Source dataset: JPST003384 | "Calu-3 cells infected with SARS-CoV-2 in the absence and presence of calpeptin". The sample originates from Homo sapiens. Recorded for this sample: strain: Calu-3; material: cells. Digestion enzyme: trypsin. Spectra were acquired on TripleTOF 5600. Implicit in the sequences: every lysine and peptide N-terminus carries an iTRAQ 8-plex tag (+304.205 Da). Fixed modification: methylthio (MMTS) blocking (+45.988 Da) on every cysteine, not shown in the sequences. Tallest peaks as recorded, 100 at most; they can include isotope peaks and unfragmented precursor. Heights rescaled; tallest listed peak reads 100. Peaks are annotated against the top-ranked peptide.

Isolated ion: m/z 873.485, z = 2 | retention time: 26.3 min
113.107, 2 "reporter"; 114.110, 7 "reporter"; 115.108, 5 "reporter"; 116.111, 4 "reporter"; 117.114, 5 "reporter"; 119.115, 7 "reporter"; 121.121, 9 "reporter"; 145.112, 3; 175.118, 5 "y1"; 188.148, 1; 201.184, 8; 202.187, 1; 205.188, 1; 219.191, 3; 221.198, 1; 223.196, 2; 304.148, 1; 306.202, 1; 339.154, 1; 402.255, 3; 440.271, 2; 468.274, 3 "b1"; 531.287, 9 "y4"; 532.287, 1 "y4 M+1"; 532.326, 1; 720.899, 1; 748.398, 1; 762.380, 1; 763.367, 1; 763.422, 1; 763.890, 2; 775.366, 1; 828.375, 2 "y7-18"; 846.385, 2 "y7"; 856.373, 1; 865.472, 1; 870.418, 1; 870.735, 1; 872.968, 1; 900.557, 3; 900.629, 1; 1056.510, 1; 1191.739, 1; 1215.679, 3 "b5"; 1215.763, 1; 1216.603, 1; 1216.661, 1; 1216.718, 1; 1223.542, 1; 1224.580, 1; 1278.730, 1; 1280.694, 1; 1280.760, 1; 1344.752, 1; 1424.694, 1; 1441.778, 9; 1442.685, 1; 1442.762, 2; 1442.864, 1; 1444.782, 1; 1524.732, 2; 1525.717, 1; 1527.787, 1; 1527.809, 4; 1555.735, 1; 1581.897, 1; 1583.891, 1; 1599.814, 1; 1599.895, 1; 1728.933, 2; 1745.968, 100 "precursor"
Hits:
1) YKAEDEVQR [90%]
Mods: only the fixed ones; Formula: C62[13C]14H124N20[15N]2O24; Calculated mass: 1744.9569 Da; Intensity explained: 65%; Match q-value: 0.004; Neutral mass: 1744.955 Da; Order not fixed by the main ion series: A3-D5, E6-Q8